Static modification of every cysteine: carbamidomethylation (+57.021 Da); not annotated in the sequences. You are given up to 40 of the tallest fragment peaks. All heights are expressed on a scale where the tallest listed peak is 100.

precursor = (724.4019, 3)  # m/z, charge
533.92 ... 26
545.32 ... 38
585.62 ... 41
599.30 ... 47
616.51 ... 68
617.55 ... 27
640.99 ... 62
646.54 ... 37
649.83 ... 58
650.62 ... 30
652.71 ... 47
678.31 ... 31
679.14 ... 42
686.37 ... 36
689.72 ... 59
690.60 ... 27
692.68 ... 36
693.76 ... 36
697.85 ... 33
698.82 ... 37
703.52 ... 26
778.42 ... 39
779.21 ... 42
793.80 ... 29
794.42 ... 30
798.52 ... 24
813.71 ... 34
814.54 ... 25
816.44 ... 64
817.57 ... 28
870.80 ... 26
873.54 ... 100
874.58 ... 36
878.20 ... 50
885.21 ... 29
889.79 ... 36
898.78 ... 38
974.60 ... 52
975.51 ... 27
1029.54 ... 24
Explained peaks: 545.32 = y4, 616.51 = y5 +A, 703.52 = y6 +S, 816.44 = y7 +I, 873.54 = y8 +G, 974.60 = y9 +T, 649.83 = b11^2+, 778.42 = b14^2+ +GIS, 878.20 = b16^2+ +AQ, 798.52 = y7-H2O, 533.92 = b9-H2O^2+, 617.55 = y5 M+1, 817.57 = y7 M+1, 874.58 = y8 M+1, 975.51 = y9 M+1
Top candidate: TDAKQKWLLLTGISAQQNR
Probability correct: 0.90
Chemical formula: C95H159N29O29
Error: -0.9 ppm
Share of listed intensity explained: 42%
Cleavages seen: 7 of 18
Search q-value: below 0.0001
Protein's organism: Bos taurus
Residues the ladder does not order: T1-L10, Q17-R19

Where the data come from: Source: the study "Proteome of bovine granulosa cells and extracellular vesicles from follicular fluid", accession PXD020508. Source species: Bos taurus. The study characterizes the protein cargo of exosome-like extracellular vesicles isolated from bovine follicular fluid of small antral follicles and compares it with the granulosa cell proteome to infer vesicle origins. Each material was a pool of three independent preparations, separated by SDS-PAGE into 10 bands and analysed as one merged identification run. The protein sample was treated with trypsin for digestion. Source instrument: LTQ Orbitrap Velos. Fragment m/z values are accurate only to about 0.5.